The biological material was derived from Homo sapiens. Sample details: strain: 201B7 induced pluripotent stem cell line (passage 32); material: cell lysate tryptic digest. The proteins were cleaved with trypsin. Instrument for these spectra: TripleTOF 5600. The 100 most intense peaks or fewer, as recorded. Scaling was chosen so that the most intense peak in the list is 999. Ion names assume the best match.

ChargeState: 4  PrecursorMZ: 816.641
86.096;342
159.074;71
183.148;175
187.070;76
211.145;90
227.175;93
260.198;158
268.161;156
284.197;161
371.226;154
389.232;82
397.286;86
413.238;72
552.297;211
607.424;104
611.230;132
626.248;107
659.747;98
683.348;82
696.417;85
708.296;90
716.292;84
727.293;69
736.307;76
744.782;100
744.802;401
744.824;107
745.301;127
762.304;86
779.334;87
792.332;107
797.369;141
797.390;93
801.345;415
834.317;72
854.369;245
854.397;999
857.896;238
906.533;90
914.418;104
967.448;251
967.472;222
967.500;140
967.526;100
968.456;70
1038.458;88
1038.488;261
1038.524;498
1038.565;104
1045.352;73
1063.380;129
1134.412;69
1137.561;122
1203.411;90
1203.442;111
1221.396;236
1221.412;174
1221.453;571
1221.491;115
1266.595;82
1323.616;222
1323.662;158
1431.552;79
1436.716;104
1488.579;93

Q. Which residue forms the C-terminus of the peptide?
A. K, that is, lysine.

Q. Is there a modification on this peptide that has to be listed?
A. Yes, the peptide bears carbamidomethylation on C5.

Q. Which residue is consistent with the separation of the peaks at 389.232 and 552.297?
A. They sit 163.065 apart, and that matches tyrosine (Y) (residue mass 163.063).

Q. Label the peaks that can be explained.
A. 260.198 is y2; 389.232 is y3; 552.297 is y4; 683.348 is y5; 797.390 is y6; 854.397 is y7; 967.500 is y8; 1038.524 is y9; 1323.662 is y12; 1436.716 is y13; 159.074 is b2; 834.317 is b7; 1221.453 is b11; 611.230 is b11 2+; 659.747 is b12 2+; 716.292 is b13 2+; 744.802 is b14 2+; 801.345 is b15 2+; 857.896 is b16 2+; 914.418 is b17 2+; 371.226 is y3-H2O; 1203.442 is b11-H2O; 736.307 is b14-NH3 2+; 792.332 is b15-H2O 2+; 183.148 is int. PI-CO; 187.070 is int. GE; 211.145 is int. PI; 227.175 is int. LI; 284.197 is int. IGL; 413.238 is int. LLGE; 86.096 is immonium L/I; 745.301 is b14 2+ iso1

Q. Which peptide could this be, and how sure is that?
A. SANYC[Carbamidomethyl]HTSQGDPIGLILLGEVALGNMYELK
Confidence in the match: 99%

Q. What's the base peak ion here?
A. That's y7 at m/z 854.397, in other words the last 7 residues (GNMYELK), charge 1+.

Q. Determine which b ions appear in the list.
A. b2, b7, b11, b12, b13, b14, b15, b16 and b17.